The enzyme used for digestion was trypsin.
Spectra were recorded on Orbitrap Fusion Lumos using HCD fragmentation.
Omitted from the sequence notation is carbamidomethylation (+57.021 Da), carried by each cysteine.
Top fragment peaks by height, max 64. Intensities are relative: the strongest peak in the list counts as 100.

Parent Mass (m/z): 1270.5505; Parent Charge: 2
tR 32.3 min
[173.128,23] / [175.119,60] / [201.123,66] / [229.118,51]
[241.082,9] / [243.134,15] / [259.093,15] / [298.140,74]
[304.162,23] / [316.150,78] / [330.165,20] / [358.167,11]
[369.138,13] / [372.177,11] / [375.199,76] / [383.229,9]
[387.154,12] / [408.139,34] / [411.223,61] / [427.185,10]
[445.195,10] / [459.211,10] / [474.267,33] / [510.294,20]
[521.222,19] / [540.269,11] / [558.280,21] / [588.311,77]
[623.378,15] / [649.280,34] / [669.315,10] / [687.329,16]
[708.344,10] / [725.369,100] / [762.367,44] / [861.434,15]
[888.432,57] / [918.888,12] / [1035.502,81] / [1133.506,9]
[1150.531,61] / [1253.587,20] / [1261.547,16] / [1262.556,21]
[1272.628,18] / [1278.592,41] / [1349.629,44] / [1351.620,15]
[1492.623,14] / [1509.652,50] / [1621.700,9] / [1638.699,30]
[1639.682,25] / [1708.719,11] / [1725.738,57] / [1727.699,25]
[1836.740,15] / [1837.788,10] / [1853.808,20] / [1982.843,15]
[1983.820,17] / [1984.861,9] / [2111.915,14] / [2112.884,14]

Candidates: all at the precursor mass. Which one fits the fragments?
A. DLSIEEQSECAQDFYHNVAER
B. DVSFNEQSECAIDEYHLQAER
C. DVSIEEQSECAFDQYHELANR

Which one? A, DLSIEEQSECAQDFYHNVAER.

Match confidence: secure
Ion assignments:
  725.369 y(6)
  1035.502 y(8)
  316.150 b(3)
  588.311 y(5)
  375.199 y(3)
  298.140 b(3)-H2O
  201.123 a(2)
  411.223 b(4)-H2O
  1150.531 y(9)
  175.119 y(1)
  888.432 y(7)
  1725.738 y(14)
  229.118 b(2)
  1509.652 y(12)
  1349.629 y(11)
  1278.592 y(10)
  474.267 y(4)
  1638.699 y(13)
  304.162 y(2)
  558.280 b(5)
  1853.808 y(15)
  330.165 int. SIE
  1261.547 p-H2O^2
  687.329 b(6)
  259.093 int. EE
  1982.843 y(16)
  243.134 int. IE
  1836.740 y(15)-NH3
  1492.623 y(12)-NH3
  387.154 int. EEQ
  918.888 y(15)-NH3^2
  1708.719 y(14)-NH3
  540.269 b(5)-H2O
  372.177 int. IEE
  358.167 y(3)-NH3
  459.211 int. SIEE
  669.315 b(6)-H2O
  708.344 y(6)-NH3
  241.082 int. EE-H2O
  1133.506 y(9)-NH3